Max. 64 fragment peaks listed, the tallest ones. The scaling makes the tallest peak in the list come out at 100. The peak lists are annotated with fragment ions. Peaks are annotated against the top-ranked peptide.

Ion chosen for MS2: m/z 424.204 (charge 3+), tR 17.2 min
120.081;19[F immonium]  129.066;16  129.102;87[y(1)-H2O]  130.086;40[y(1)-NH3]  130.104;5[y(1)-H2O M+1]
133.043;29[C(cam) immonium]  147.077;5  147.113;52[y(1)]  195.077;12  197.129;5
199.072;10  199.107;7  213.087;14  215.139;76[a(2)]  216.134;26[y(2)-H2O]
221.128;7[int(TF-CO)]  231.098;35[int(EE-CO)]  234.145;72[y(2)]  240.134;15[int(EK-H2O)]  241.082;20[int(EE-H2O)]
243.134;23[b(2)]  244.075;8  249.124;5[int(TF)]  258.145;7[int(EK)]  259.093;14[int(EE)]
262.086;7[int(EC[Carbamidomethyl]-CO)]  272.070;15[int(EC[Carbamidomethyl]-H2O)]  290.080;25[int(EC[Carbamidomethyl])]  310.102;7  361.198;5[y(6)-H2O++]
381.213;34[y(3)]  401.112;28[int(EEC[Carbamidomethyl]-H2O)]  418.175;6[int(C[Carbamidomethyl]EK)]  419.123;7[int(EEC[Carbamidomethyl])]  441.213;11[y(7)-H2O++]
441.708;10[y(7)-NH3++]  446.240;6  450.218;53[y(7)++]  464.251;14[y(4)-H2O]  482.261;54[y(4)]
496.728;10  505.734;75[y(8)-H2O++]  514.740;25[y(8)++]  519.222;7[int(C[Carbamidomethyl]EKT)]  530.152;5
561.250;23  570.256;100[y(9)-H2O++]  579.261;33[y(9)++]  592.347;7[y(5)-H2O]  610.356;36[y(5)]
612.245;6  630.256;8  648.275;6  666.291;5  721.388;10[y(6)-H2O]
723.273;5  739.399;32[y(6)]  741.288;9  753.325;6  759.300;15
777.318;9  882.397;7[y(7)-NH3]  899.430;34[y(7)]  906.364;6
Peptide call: LEEC[Carbamidomethyl]EKTFSK, probability 99%
PTMs: carbamidomethylation on C4
Theoretical neutral mass: 1269.5911 Da
Intensity explained: 85%
Bond coverage: 9 of 9
Residues the ladder does not order: none

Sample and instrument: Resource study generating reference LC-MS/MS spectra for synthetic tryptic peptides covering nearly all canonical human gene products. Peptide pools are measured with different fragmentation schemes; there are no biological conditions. Conditions of this sample: run type: standard. Dissociation method: HCD. Material: synthetic peptides.